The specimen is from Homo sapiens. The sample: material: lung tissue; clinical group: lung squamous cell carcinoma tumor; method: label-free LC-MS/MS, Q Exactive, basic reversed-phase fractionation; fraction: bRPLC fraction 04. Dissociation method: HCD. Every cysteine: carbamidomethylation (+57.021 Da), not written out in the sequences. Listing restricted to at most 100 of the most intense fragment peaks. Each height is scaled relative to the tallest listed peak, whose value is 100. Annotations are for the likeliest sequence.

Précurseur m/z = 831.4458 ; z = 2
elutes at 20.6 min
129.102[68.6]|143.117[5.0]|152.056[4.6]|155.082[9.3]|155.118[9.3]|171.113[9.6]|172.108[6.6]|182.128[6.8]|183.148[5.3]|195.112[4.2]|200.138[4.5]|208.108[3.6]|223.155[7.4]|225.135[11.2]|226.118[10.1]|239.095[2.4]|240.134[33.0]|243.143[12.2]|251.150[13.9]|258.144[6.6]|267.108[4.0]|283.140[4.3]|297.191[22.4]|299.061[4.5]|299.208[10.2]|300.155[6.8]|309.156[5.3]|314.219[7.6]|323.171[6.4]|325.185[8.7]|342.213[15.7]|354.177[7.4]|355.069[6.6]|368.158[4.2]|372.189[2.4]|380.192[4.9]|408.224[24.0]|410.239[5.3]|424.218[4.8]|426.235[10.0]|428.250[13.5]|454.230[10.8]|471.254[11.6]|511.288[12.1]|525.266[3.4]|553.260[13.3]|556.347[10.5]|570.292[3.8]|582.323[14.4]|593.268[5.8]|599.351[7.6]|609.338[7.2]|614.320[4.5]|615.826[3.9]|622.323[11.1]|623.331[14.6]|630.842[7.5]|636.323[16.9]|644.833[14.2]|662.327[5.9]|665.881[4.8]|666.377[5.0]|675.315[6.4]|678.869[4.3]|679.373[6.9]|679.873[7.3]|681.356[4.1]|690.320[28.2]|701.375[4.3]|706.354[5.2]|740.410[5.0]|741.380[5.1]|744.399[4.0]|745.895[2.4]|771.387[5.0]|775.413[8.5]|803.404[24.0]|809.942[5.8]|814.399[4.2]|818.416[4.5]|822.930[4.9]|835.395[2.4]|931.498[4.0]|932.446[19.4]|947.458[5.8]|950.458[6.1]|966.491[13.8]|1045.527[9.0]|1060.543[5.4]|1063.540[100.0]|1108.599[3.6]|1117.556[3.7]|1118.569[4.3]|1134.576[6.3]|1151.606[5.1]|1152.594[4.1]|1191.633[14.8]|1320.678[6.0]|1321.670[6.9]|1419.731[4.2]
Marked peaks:
1063.540 → y8
129.102 → y1-H2O
342.213 → b3
1191.633 → y9
582.323 → b5-NH3
243.143 → b2
471.254 → b4
225.135 → b2-H2O
454.230 → b4-NH3
226.118 → b2-NH3
1045.527 → y8-H2O
325.185 → b3-NH3
314.219 → a3
599.351 → b5
1321.670 → y10 M+1
172.108 → b1
1320.678 → y10
822.930 → precursor-NH3^2
701.375 → y11-H2O^2
1419.731 → y11
745.895 → y12^2
Putative peptide: (carb)-KAVEKMEERKKDK
Assignment confidence: good, 90%
Modifications: carbamylation on the N-terminus
Elemental formula: C69H124N22O23S
Explained intensity: 35%
Cleavages seen: 5 of 12
Observed mass: 1660.877 Da
Stretches of unproven order: M6-K13